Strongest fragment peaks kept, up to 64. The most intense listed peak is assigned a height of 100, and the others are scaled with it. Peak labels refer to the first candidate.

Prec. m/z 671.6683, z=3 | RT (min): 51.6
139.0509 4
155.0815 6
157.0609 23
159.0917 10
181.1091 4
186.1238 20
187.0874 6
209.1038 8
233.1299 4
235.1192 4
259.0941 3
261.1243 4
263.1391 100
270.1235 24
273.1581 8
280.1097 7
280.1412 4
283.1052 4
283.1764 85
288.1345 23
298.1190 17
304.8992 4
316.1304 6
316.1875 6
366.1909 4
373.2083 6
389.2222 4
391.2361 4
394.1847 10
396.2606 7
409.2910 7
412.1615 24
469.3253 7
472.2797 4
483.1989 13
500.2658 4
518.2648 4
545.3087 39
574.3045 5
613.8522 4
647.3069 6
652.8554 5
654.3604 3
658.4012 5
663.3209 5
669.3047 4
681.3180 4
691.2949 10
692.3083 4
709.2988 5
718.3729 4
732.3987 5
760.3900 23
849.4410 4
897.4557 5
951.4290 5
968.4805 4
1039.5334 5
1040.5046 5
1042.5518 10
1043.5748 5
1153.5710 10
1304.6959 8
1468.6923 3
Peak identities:
- 263.1391: y2
- 391.2361: y3
- 545.3087: y5
- 273.1581: y5++
- 658.4012: y6
- 1304.6959: y11
- 652.8554: y11++
- 849.4410: y15++
- 316.1304: b2
- 709.2988: b6
- 1468.6923: b12
- 298.1190: b2-H2O
- 412.1615: b3-H2O
- 483.1989: b4-H2O
- 691.2949: b6-H2O
- 951.4290: b8-H2O
- 669.3047: b11-H2O++
- 288.1345: a2
- 681.3180: a6
- 155.0815: int(PG)
- 181.1091: int(AH-CO)
- 186.1238: int(GK)
- 209.1038: int(AH)
- 233.1299: int(PY-CO)
- 235.1192: int(HP)
- 259.0941: int(EE)
- 261.1243: int(PY)
- 280.1412: int(AAH)
- 283.1764: int(PGK)
- 389.2222: int(PYK)
- 394.1847: int(NAAH)
- 396.2606: int(LPGK)
- 518.2648: int(PYKE)
- 647.3069: int(PYKEE)
- 760.3900: int(PYKEEL)
- 159.0917: imm. W
First choice: EWNAAHPYKEELPGKPF [probable, 90%]
Elemental formula: C95H133N23O26; Precursor mass error: +1.9 ppm; Share of listed intensity explained: 73%; Taxon: Hermetia illucens; Measured neutral mass: 2011.983 Da

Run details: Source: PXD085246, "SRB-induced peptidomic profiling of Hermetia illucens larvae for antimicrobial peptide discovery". Species sampled: Hermetia illucens. The sample: material: whole larvae; time: fifth-instar larvae, 24 h after challenge; treatment: untreated control; extract: 8 M urea lysate, ultrafiltration filtrate (peptides). The peptides went into the measurement without being digested by a protease. Setup: Q Exactive HF-X, HCD.